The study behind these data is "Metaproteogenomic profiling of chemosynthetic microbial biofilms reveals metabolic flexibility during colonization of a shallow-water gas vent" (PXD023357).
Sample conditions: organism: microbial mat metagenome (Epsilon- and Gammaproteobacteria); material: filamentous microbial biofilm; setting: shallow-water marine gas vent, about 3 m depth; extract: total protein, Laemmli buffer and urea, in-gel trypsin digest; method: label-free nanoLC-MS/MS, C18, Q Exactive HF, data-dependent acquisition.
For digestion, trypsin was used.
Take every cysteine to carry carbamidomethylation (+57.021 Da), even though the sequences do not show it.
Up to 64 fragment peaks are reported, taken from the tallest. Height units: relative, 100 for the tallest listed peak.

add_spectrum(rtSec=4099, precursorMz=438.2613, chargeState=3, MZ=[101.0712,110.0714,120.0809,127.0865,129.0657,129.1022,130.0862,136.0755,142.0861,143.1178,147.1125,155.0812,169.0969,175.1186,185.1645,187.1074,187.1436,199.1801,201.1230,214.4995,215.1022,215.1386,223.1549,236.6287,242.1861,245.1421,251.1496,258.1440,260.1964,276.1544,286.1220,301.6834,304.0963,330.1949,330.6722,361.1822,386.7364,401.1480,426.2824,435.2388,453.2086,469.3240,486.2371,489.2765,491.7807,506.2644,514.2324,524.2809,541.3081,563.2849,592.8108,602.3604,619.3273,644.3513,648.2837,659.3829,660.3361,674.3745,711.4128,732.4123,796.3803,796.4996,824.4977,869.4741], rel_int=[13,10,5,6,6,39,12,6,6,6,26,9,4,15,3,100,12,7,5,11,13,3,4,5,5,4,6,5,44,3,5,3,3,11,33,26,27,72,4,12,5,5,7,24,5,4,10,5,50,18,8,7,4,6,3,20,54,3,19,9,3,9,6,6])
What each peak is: 175.12: y1 +R, 361.18: y3 +GE, 489.28: y4 +K, 245.14: y4^2, 602.36: y5 +L, 301.68: y5^2, 659.38: y6 +G, 330.19: y6^2, 386.74: y7^2 +L, 426.28: b4, 541.31: b5 +D, 711.41: b7 +LG, 824.50: b8 +L, 236.63: y4-NH3^2, 869.47: y8-H2O, 127.09: b2-NH3^2, 524.28: b5-NH3, 796.50: a8
Rank 1: RLGVDLGLKGER
Certainty: 99%
Modifications: none
Theoretical neutral mass: 1311.7623 Da
Precursor error: -0.2 ppm
Intensity explained: 28%
Backbone bonds with an ion: 7 of 11
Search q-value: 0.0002
Measured neutral mass: 1311.762 Da
Residues whose order the peaks leave open: R1-V4, G10-E11